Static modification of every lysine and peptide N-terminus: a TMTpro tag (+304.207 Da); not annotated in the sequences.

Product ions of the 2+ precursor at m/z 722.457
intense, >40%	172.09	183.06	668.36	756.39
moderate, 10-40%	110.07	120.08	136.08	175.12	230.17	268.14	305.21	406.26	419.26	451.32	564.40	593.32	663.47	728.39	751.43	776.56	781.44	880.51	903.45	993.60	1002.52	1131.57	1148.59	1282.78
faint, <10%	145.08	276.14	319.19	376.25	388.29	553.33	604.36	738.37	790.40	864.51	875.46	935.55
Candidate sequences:
1. TFDLVLK	very strong, 99%
Calculated monoisotopic mass: 1442.8994 Da
Bonds covered: 6 of 6
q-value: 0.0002
Precursor neutral mass: 1442.899 Da
Order not fixed by the main ion series: none
Annotated peaks: Imm-F = 120.08; whole tag = 305.21; b1 = 406.26; y1 = 451.32; b2 = 553.33; y2 = 564.40; y3 = 663.47; b3 = 668.36; y4 = 776.56; b4 = 781.44; b5 = 880.51; b6 = 993.60

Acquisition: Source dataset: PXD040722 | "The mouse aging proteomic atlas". Sample species: Mus musculus. The sample: strain: C57BL/6J; genotype: wild type; mixed in run: ages 6, 15, 24 and 30 months. Digested with trypsin. Instrument: Orbitrap Fusion Lumos.